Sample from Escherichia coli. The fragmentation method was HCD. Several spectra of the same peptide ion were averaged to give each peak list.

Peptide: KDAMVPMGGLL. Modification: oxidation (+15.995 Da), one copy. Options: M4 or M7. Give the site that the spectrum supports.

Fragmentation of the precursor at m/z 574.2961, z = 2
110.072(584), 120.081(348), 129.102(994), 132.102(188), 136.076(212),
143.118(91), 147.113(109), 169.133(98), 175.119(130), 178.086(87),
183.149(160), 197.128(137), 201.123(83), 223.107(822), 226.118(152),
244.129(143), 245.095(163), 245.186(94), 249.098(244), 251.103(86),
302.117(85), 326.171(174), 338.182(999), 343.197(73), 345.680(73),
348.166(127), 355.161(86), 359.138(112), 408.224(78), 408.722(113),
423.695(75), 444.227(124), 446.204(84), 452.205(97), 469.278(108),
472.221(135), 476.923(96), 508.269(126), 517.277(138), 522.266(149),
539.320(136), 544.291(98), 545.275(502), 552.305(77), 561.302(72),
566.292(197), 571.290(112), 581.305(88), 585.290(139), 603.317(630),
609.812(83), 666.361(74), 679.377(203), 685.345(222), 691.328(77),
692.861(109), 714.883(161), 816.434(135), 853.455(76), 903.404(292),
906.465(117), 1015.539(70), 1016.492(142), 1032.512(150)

KDAMVPM[Oxidation]GGLL, modified at M7. Supporting ion data: b4 at 446.204, b5 at 545.275 and y6 at 603.317. Fit: M7, not M4.

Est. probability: 99%
Peak labels: 132.102 (y1 +L), 245.186 (y2 +L), 603.317 (y6), 244.129 (b2 +KD), 446.204 (b4 +AM), 545.275 (b5 +V), 423.695 (b8^2 +PM[Oxidation]G), 903.404 (b9 +G), 452.205 (b9^2), 1016.492 (b10 +L), 539.320 (y6-CH4SO), 226.118 (b2-H2O), 517.277 (a5), 302.117 (PM[Oxidation]G internal), 359.138 (PM[Oxidation]GG internal), 472.221 (PM[Oxidation]GGL internal)